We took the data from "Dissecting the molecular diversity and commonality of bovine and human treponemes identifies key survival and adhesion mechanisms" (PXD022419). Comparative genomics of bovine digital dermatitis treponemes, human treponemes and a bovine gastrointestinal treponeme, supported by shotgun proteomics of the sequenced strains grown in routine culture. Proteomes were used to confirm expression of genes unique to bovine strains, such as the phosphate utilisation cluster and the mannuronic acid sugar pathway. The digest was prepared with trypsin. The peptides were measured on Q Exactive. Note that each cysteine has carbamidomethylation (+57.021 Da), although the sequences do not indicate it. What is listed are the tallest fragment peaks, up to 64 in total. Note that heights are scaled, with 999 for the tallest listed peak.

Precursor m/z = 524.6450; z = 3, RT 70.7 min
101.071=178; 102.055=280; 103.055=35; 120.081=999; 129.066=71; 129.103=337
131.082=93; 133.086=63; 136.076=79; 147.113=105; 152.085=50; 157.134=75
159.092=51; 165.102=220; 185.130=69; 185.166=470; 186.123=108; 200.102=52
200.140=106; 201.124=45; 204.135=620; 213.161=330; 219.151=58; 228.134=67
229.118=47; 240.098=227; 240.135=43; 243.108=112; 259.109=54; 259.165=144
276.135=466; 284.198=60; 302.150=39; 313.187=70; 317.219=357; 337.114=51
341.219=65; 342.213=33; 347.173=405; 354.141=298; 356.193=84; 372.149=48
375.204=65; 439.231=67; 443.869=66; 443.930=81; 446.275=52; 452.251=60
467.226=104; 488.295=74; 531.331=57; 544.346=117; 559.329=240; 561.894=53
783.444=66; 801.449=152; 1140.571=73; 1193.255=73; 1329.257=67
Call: LVFQALVEQNLLGK, probability 99%
Chemical formula: C73H122N18O20 | Theoretical neutral mass: 1570.9083 Da | Backbone bonds with an ion: 7 of 13 | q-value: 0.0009 | Observed mass: 1570.913 Da | Stretches of unproven order: L1-V2, F3-A5, L6-V7, E8-Q9, N10-L11
Ion assignments:
ion	m/z
imm F	120.081
y2	204.135
a2	185.166
internal FQ	276.135
internal FQA	347.173
y3	317.219
y1-18	129.103
b2	213.161
imm E	102.055
b5	559.329
imm Q	101.071
y7	801.449
y5	544.346
internal QN	243.108
y2-18	186.123
internal NL-28	200.140
y1	147.113
internal QNL	356.193
internal AL-28	157.134
internal QAL	313.187
internal AL	185.130
internal NL	228.134
y7-18	783.444
internal VFQ	375.204
internal NLL	341.219
internal ALV	284.198
a5	531.331
internal QA	200.102
internal VE	229.118
internal VE-28	201.124